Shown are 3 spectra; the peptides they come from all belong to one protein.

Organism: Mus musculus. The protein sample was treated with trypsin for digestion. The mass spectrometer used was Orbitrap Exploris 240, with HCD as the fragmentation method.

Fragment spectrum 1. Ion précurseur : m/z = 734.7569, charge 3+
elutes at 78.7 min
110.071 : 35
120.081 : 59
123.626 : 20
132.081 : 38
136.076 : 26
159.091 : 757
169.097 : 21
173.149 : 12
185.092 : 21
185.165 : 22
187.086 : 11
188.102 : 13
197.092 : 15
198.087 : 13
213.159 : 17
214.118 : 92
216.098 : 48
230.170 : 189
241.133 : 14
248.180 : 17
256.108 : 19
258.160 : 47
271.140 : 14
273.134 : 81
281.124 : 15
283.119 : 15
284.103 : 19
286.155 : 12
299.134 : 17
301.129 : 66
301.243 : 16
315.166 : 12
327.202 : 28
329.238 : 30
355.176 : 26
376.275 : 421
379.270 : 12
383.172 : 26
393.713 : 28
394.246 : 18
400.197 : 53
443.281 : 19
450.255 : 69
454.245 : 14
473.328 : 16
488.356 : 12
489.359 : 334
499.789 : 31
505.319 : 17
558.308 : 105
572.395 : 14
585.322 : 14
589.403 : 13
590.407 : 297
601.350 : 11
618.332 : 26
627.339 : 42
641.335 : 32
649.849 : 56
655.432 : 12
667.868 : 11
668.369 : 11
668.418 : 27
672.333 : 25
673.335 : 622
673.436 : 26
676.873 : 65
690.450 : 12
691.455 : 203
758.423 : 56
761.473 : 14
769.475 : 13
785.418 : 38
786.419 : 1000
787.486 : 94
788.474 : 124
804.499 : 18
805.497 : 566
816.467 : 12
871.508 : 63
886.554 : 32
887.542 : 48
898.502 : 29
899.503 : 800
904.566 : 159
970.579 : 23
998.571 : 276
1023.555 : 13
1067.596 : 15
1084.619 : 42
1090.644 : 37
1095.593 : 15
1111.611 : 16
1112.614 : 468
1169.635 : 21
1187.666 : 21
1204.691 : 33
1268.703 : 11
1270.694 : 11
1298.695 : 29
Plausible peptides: {"[TMT6plex]-VNDDIIVNWVNTTLK[TMT6plex]": "confident, 99%"}
Fragment annotation: 159.091 = imm. W; 185.165 = internal-IV-CO; 188.102 = internal-NT-CO; 198.087 = internal-NT-H2O; 213.159 = internal-IV; 214.118 = internal-VN; 216.098 = internal-NT; 230.170 = tag ion; 258.160 = internal-WV-CO; 273.134 = internal-NW-CO; 286.155 = internal-WV; 301.129 = internal-NW; 301.243 = a(1)+; 315.166 = internal-VNT; 327.202 = internal-IVN; 329.238 = b(1)+; 376.275 = y(1)+; 394.246 = y(5)-H2O++; 400.197 = internal-VNW; 443.281 = b(2)+; 489.359 = y(2)+; 558.308 = b(3)+; 572.395 = y(3)-H2O+; 590.407 = y(3)+; 673.335 = b(4)+; 691.455 = y(4)+; 758.423 = a(5)+; 786.419 = b(5)+; 787.486 = y(5)-H2O+; 788.474 = y(5)-NH3+; 805.497 = y(5)+; 871.508 = a(6)+; 886.554 = y(6)-H2O+; 887.542 = y(6)-NH3+; 899.503 = b(6)+; 904.566 = y(6)+; 970.579 = a(7)+; 998.571 = b(7)+; 1084.619 = a(8)+; 1090.644 = y(7)+; 1095.593 = b(8)-NH3+; 1112.614 = b(8)+; 1187.666 = y(8)-NH3+; 1204.691 = y(8)+; 1270.694 = a(9)+; 1298.695 = b(9)+

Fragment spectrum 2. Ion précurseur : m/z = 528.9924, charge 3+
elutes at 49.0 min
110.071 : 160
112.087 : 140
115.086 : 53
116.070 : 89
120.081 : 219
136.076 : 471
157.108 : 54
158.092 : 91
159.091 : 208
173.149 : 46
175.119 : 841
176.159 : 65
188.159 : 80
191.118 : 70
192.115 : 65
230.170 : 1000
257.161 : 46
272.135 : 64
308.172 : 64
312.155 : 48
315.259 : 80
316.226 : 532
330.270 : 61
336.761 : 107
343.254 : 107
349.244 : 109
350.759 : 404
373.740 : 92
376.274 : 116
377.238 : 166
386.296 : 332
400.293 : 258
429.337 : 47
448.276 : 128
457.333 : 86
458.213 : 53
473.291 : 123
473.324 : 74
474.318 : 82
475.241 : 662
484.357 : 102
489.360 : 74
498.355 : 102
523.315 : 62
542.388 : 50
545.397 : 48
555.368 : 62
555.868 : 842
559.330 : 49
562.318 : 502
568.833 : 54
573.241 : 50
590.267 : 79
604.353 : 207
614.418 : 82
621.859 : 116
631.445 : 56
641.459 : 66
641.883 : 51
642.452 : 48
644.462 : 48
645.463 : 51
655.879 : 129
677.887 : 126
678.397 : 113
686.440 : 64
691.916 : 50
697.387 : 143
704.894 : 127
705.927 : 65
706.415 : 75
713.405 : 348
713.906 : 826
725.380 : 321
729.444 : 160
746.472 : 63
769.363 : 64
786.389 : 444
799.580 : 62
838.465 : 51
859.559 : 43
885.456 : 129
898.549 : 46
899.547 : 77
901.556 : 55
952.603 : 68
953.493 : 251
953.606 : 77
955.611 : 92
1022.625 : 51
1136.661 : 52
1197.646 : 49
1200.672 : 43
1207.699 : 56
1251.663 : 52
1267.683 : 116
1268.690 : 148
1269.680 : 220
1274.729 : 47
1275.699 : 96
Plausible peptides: {"[TMT6plex]-IK[TMT6plex]VPVDWNR": "confident, 99%"}
Fragment annotation: 112.087 = imm. R-NH3; 157.108 = y(1)-H2O+; 158.092 = y(1)-NH3+; 159.091 = imm. W; 175.119 = y(1)+; 230.170 = tag ion; 272.135 = y(2)-NH3+; 312.155 = internal-PVD; 315.259 = a(1)+; 343.254 = b(1)+; 350.759 = b(2)++; 400.293 = b(3)++; 458.213 = y(3)-NH3+; 475.241 = y(3)+; 498.355 = b(5)++; 523.315 = precursor-NH3+++; 555.868 = b(6)++; 573.241 = y(4)-NH3+; 590.267 = y(4)+; 621.859 = y(8)++; 705.927 = b(8)++; 769.363 = y(6)-NH3+; 786.389 = y(6)+; 799.580 = b(3)+; 885.456 = y(7)+
Looks chimeric with: [TMT6plex]-FANYIDK[TMT6plex]VR, 3+, precursor 528.65. Ions: 448.276 = b(2)+; 562.318 = b(3)+; 631.445 = y(3)+; 725.380 = b(4)+; 746.472 = y(4)+; 838.465 = b(5)+; 859.559 = y(5)+; 953.493 = b(6)+; 1022.625 = y(6)+; 1136.661 = y(7)+; 1207.699 = y(8)+

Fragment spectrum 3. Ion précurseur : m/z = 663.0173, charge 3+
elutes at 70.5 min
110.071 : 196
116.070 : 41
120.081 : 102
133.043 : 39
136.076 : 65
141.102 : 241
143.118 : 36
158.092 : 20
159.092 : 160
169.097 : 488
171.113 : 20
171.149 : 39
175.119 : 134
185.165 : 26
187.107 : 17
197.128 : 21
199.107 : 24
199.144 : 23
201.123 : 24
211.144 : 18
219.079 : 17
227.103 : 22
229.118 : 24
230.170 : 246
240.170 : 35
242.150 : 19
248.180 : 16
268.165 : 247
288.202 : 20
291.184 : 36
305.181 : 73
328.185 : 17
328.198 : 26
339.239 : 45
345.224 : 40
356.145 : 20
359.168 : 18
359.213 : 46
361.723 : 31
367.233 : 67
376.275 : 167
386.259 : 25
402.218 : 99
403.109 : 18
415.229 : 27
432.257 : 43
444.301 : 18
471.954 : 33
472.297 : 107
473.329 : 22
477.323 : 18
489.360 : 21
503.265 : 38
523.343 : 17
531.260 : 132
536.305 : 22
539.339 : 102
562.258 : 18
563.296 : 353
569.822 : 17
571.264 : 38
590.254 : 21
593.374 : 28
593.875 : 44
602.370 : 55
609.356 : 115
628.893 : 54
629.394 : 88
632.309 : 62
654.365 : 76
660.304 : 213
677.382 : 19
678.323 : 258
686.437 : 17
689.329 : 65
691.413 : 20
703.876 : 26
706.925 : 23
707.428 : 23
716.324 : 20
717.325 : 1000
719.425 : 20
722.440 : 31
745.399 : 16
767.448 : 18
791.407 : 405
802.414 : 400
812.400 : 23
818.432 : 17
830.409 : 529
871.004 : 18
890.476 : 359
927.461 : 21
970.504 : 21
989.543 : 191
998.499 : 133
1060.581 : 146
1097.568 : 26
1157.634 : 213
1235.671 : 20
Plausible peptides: {"[TMT6plex]-GDEEGIPAVVIDMSGLR": "confident, 99%"}
Fragment annotation: 141.102 = internal-PA-CO; 143.118 = internal-GI-CO; 158.092 = y(1)-NH3+; 169.097 = internal-PA; 171.113 = internal-GI; 171.149 = internal-VV-CO; 175.119 = y(1)+; 199.144 = internal-VV; 201.123 = internal-ID-CO; 211.144 = internal-IP; 219.079 = internal-MS; 229.118 = internal-ID; 230.170 = tag ion; 268.165 = internal-GIP; 288.202 = y(2)+; 328.185 = internal-VID; 328.198 = y(3)-NH3+; 345.224 = y(3)+; 367.233 = internal-PAVV; 402.218 = b(2)+; 415.229 = y(4)-NH3+; 432.257 = y(4)+; 503.265 = a(3)+; 531.260 = b(3)+; 563.296 = y(5)+; 632.309 = a(4)+; 660.304 = b(4)+; 678.323 = y(6)+; 689.329 = a(5)+; 717.325 = b(5)+; 791.407 = y(7)+; 802.414 = a(6)+; 812.400 = b(6)-H2O+; 830.409 = b(6)+; 890.476 = y(8)+; 927.461 = b(7)+; 970.504 = a(8)+; 989.543 = y(9)+; 998.499 = b(8)+; 1060.581 = y(10)+; 1097.568 = b(9)+; 1157.634 = y(11)+
Looks chimeric with: [TMT6plex]-EIHLWFK[TMT6plex]PEELIDYK[TMT6plex], 4+, precursor 662.63. Ions: 376.275 = y(1)+; 472.297 = b(2)+; 539.339 = y(2)+; 609.356 = b(3)+; 654.365 = y(3)+; 722.440 = b(4)+; 767.448 = y(4)+; 1235.671 = y(8)+

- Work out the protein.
  Plastin-2 (Lcp1, Q61233).

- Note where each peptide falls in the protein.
  GDEEGIPAVVIDMSGLR (310-326), IKVPVDWNR (433-441), VNDDIIVNWVNTTLK (516-530).

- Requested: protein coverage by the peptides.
  Coverage: 41 of 627 residues, 7%.